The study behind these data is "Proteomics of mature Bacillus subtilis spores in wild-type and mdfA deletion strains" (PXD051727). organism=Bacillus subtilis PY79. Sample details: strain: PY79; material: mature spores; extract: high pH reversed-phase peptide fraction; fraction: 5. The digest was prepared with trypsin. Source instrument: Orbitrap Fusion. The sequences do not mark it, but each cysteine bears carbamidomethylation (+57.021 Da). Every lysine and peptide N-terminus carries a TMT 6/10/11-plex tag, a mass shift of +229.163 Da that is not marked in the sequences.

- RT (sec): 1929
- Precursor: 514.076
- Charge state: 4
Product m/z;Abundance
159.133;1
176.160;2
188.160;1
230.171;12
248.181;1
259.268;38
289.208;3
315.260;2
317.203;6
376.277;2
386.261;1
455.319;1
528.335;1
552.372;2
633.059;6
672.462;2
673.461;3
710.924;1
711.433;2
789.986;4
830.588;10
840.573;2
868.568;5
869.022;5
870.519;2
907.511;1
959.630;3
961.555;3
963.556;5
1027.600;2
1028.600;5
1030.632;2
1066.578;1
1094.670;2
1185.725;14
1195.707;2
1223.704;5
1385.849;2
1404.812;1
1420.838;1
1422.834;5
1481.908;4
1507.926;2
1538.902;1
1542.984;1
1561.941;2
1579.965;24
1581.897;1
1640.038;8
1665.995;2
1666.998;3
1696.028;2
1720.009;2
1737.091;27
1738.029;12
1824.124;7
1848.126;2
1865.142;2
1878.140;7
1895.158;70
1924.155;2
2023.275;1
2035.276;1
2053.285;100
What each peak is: 376.277 [y(1)]; 830.588 [y(3)]; 959.630 [y(4)]; 1185.725 [y(6)]; 1542.984 [y(7)]; 1640.038 [y(8)]; 1737.091 [y(9)]; 317.203 [b(1)]; 868.568 [b(4)]; 1094.670 [b(6)]; 1223.704 [b(7)]; 289.208 [a(1)]; 386.261 [a(2)]; 840.573 [a(4)]; 1195.707 [a(7)]; 2053.285 [precursor]; 230.171 [cleaved tag]
Suggested sequence: SPPKPEEPKK
Reliability: confident, 99%
PTMs: only the fixed ones | Calculated mass: 2052.2755 Da | Explained intensity: 45% | Cleavages seen: 7 of 9 | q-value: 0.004 | Source protein: SpoIVD-associated factor A (safA, O32062) | Species: Bacillus subtilis | Observed mass: 2052.275 Da | Termini: one end was not made by the enzyme